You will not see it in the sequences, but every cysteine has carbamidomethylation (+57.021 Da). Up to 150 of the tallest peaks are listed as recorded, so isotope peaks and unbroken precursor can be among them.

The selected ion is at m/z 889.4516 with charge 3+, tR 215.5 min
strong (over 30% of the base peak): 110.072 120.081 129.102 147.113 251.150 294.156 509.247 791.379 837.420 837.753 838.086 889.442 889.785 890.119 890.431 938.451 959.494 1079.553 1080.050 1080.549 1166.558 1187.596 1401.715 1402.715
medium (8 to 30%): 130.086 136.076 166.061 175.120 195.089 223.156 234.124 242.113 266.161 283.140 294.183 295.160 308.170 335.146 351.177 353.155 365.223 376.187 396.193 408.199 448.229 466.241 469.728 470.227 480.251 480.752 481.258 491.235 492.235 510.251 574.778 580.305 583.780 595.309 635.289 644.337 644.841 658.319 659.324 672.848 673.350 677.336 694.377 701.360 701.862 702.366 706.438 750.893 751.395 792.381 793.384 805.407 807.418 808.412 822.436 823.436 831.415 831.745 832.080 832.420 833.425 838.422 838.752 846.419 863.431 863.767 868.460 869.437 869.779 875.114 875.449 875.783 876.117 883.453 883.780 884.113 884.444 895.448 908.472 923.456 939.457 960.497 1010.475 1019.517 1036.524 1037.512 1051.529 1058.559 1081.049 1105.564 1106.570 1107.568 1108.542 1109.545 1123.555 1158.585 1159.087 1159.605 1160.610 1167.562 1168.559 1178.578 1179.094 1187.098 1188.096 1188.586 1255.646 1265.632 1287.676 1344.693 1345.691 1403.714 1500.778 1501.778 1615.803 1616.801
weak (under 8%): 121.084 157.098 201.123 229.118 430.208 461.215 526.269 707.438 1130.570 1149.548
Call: (+43.01)-LHGGTPANFLDVGGGATVHQVTEAFK 0.99
Elemental formula: C118H180N34O37 | Calculated monoisotopic mass: 2665.3249 Da | Matched intensity: 74% | Backbone bonds with an ion: 22 of 25 | Protein match: Succinate--CoA ligase [ADP-forming] subunit beta, mitochondrial (SUCLA2, Q9P2R7) | Position in protein: 337-362 | Species: Homo sapiens | Neutral mass: 2665.333 Da | Order not shown by the fragments: P6-A7, G15-A16, T22-E23
Peak annotations: 110.072 -> imm H; 120.081 -> imm F; 121.084 -> imm F M+1; 129.102 -> a1; 130.086 -> y1-NH3; 147.113 -> y1; 157.098 -> b1; 195.089 -> internal HG; 201.123 -> internal TV; 229.118 -> internal LD; 266.161 -> a2; 283.140 -> internal PAN; 294.156 -> b2; 294.183 -> y2; 295.160 -> b2 M+1; 351.177 -> b3; 353.155 -> internal HGGT; 365.223 -> y3; 376.187 -> internal FLD; 396.193 -> b8(2+); 408.199 -> b4; 430.208 -> internal PANF; 461.215 -> b9-NH3(2+); 466.241 -> internal TVHQ; 469.728 -> b9(2+); 470.227 -> b9(2+) M+1; 480.251 -> y8(2+); 480.752 -> y8(2+) M+1; 481.258 -> y8(2+) M+2; 491.235 -> b5-H2O; 492.235 -> b5-H2O M+1; 509.247 -> b5; 510.251 -> b5 M+1; 526.269 -> b10(2+); 574.778 -> b11-H2O(2+); 580.305 -> y10(2+); 583.780 -> b11(2+); 595.309 -> y5; 644.337 -> y12(2+); 644.841 -> y12(2+) M+1; 658.319 -> internal PANFLD; 659.324 -> internal PANFLD M+1; 672.848 -> y13(2+); 673.350 -> y13(2+) M+1; 677.336 -> b7; 694.377 -> y6; 701.360 -> y14(2+); 701.862 -> y14(2+) M+1; 702.366 -> y14(2+) M+2; 750.893 -> y15(2+); 751.395 -> y15(2+) M+1; 791.379 -> b8; 792.381 -> b8 M+1; 793.384 -> b8 M+2; 805.407 -> y7-NH3; 822.436 -> y7; 823.436 -> y7 M+1; 837.420 -> y25(3+); 837.753 -> y25(3+) M+1; 838.086 -> y25(3+) M+2; 838.422 -> y25(3+) M+3; 883.453 -> parent-H2O(3+); 883.780 -> parent-NH3(3+); 884.113 -> parent-NH3(3+) M+1; 884.444 -> parent-NH3(3+) M+2; 938.451 -> b9; 939.457 -> b9 M+1; 959.494 -> y8; 960.497 -> y8 M+1; 1036.524 -> b21(2+); 1051.529 -> b10; 1058.559 -> y9; 1079.553 -> y21(2+); 1080.050 -> y21(2+) M+1; 1080.549 -> y21(2+) M+2; 1081.049 -> y21(2+) M+3; 1158.585 -> y23(2+); 1159.087 -> y23(2+) M+1; 1159.605 -> y10; 1160.610 -> y10 M+1; 1166.558 -> b11; 1167.562 -> b11 M+1; 1168.559 -> b11 M+2; 1187.098 -> b24(2+); 1187.596 -> b24(2+) M+1; 1188.096 -> b24(2+) M+2; 1265.632 -> b12; 1287.676 -> y12; 1344.693 -> y13; 1345.691 -> y13 M+1; 1401.715 -> y14; 1402.715 -> y14 M+1; 1403.714 -> y14 M+2; 1500.778 -> y15; 1501.778 -> y15 M+1; 1615.803 -> y16; 1616.801 -> y16 M+1

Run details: Organism of origin: Homo sapiens. The sample: material: cell line; strain: KURAMOCHI. Digestion of the proteins employed trypsin. Fragmentation type: HCD.